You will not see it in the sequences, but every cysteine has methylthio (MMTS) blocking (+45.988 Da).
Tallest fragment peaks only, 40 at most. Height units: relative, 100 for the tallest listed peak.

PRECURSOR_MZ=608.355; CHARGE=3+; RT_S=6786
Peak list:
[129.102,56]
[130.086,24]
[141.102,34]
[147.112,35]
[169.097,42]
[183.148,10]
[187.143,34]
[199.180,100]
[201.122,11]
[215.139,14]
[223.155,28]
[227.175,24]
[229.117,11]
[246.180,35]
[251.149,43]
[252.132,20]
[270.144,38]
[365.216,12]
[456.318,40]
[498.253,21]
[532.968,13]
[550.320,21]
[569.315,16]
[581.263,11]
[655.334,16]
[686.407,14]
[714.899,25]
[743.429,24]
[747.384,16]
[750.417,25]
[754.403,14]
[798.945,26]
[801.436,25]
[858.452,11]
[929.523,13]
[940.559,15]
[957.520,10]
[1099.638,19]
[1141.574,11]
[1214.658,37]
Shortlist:
* IIPATIN[Deamidated]GLKDTEPIVK | 99%
PTMs: deamidation on N7 | Formula: C83H143N19O26 | Bond coverage: 11 of 16 | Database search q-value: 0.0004 | From protein: Importin subunit beta-4 (KAP123, P40069) | Position in protein: 398-414
Matched peaks: 129.102 y1-H2O+, 130.086 y1-NH3+, 141.102 internal PA-CO, 147.112 y1+, 169.097 internal PA, 187.143 internal TI-CO, 199.180 a2+, 201.122 internal IN[Deamidated]-CO, 215.139 internal TI, 227.175 b2+, 229.117 internal IN[Deamidated], 246.180 y2+, 252.132 internal PAT-H2O, 270.144 internal PAT, 456.318 y4+, 498.253 internal PATIN[Deamidated], 532.968 y15+++, 550.320 y10++, 686.407 y6+, 714.899 y13++, 750.417 y14++, 798.945 y15++, 801.436 y7+, 929.523 y8+, 1099.638 y10+, 1214.658 y11+

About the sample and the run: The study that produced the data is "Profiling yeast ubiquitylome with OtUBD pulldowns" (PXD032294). The biological material was derived from Saccharomyces cerevisiae. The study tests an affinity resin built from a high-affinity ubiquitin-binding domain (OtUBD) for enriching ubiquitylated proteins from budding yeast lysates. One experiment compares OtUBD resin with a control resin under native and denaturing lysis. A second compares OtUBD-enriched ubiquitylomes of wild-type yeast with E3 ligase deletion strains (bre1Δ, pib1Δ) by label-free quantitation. Sample details: material: whole cell lysate, affinity pulldown eluate; medium: YPD; time: mid-exponential phase. Proteolysis was carried out with trypsin. Spectra from Q Exactive.